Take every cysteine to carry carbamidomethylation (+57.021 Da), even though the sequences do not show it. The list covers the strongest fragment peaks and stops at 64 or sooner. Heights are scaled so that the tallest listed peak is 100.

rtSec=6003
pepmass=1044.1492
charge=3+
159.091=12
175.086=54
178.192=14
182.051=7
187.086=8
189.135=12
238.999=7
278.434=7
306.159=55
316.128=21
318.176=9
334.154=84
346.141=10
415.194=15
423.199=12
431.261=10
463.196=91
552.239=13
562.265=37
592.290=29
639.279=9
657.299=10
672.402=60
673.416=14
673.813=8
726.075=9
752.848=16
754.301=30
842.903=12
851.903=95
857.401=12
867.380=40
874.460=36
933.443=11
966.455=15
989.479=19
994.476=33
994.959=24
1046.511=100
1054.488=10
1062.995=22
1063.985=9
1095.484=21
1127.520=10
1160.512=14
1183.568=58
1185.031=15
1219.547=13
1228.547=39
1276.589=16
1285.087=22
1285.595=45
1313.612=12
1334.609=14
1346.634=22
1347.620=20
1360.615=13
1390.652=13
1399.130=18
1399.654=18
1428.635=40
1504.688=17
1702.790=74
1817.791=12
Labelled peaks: 189.135 (y1); 318.176 (y2); 431.261 (y3); 672.402 (y5); 874.460 (y7); 989.479 (y8); 1046.511 (y9); 1183.568 (y10); 592.290 (y10^2); 1346.634 (y11); 673.813 (y11^2); 1504.688 (y13); 752.848 (y13^2); 1702.790 (y15); 851.903 (y15^2); 994.476 (y18^2); 1062.995 (y19^2); 1127.520 (y20^2); 1185.031 (y21^2); 1228.547 (y22^2); 1285.087 (y23^2); 1334.609 (y24^2); 1399.130 (y25^2); 334.154 (b2); 463.196 (b3); 562.265 (b4); 1313.612 (b11); 1428.635 (b12); 842.903 (y15-18^2); 1054.488 (y19-17^2); 1219.547 (y22-18^2); 1276.589 (y23-17^2); 306.159 (a2); 316.128 (int(WE)); 415.194 (int(WEV)); 423.199 (int(HGID)); 657.299 (int(PTGTYH)); 159.091 (imm. W); 1285.595 (y23^2 iso1)
Matches: {"FWEVISDEHGIDPTGTYHGDSDLQLER[+14.0157]": "75%", "FWEVISDEHGIDPTGTYHGDSDLQLE[+14.0157]R": "10%"}

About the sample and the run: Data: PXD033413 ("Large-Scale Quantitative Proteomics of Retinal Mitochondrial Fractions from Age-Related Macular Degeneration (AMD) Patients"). This one is from Homo sapiens. Conditions of this sample: material: retinal pigment epithelium, organelle-enriched fraction; clinical group: early AMD (Minnesota Grading System stage 2). Protease: trypsin. Instrument of acquisition: Orbitrap Fusion Lumos.